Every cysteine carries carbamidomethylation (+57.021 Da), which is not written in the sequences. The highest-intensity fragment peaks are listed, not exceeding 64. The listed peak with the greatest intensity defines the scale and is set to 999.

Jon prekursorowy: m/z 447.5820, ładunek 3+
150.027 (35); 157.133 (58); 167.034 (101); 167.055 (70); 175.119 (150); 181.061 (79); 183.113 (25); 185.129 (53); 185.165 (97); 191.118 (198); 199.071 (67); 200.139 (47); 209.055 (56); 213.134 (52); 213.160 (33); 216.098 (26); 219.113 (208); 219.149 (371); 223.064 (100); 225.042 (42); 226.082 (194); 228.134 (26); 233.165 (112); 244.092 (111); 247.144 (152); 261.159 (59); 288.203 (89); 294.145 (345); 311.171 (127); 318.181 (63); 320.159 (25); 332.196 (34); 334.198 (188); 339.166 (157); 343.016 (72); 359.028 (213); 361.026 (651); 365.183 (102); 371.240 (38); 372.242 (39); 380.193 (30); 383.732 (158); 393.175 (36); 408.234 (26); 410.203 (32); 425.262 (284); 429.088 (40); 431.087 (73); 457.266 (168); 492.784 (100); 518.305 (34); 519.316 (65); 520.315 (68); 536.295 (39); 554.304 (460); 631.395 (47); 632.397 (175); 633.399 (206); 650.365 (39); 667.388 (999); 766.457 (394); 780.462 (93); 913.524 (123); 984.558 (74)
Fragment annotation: 175.119: y1+, 288.203: y2+, 425.262: y3+, 213.134: y3++, 554.304: y4+, 667.388: y5+, 334.198: y5++, 766.457: y6+, 383.732: y6++, 913.524: y7+, 457.266: y7++, 984.558: y8+, 492.784: y8++, 244.092: b2+, 408.234: y3-NH3+, 536.295: y4-H2O+, 650.365: y5-NH3+, 226.082: b2-H2O+, 339.166: b3-H2O+, 410.203: b4-H2O+, 216.098: a2+, 157.133: int(LA-CO), 185.129: int(LA), 185.165: int(VL-CO), 191.118: int(AF-CO), 200.139: int(NL-CO), 213.160: int(VL), 219.113: int(AF), 219.149: int(FV-CO), 228.134: int(NL), 247.144: int(FV), 318.181: int(AFV), 332.196: int(LAF), 380.193: int(LEH)
Best match: ENLAFVLEHLR, probability 0.99
Calculated monoisotopic mass: 1339.7248 Da
Share of listed intensity explained: 62%
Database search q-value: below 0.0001
Source protein: GGDEF domain-containing protein (aq_387, O66708)
Location: 455-465
Taxon: Aquifex aeolicus

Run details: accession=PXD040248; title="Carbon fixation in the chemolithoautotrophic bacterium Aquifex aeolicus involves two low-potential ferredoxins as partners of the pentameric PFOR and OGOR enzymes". Species: Aquifex aeolicus. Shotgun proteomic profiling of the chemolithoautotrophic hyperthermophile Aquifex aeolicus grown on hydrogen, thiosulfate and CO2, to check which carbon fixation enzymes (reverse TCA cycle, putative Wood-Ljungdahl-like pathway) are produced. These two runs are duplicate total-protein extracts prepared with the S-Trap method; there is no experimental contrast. Peptides were produced with trypsin as the protease. Recorded with HCD fragmentation (instrument: Q Exactive).